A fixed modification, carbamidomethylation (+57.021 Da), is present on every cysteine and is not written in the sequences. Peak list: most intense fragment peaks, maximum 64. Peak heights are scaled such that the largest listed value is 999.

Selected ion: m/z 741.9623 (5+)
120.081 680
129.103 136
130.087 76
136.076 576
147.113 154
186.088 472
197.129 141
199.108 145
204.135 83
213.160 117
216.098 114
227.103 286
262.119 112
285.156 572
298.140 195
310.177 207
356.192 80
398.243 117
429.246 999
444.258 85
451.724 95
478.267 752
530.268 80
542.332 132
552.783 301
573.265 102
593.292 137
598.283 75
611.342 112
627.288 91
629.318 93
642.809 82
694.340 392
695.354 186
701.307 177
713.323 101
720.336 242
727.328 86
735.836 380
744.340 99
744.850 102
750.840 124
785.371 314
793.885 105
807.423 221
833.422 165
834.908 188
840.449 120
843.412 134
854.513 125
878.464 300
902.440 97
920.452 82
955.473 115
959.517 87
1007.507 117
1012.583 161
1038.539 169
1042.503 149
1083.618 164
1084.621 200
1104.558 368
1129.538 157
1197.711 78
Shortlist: {"(carb)-M(ox)KGYSFGHPSSVAGEVVFNTGLGGYPEAITDPAYK": 0.90}
Monoisotopic mass: 3704.7457 Da; Precursor mass error: +7.9 ppm; Intensity explained: 41%; Cleavages seen: 10 of 34; Protein's organism: Homo sapiens; Measured neutral mass: 3704.775 Da; Residues the ladder does not order: M1-V17, F18-Y25, P32-A33
Explained peaks:
478.267  y4
120.081  imm F
136.076  imm Y
285.156  int GLGG
694.340  y6
1104.558  y10
552.783  y10^2+
878.464  y8
807.423  y7
310.177  y2
298.140  int PEA
147.113  y1
593.292  y5
129.103  y1-18
1007.507  y9
130.087  y1-17
598.283  b17^3+

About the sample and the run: The specimen is from Homo sapiens. Experimental condition: material: liver tissue; method: LC-MS/MS, Q Exactive HF. For digestion, trypsin was used. Spectra were acquired by HCD fragmentation.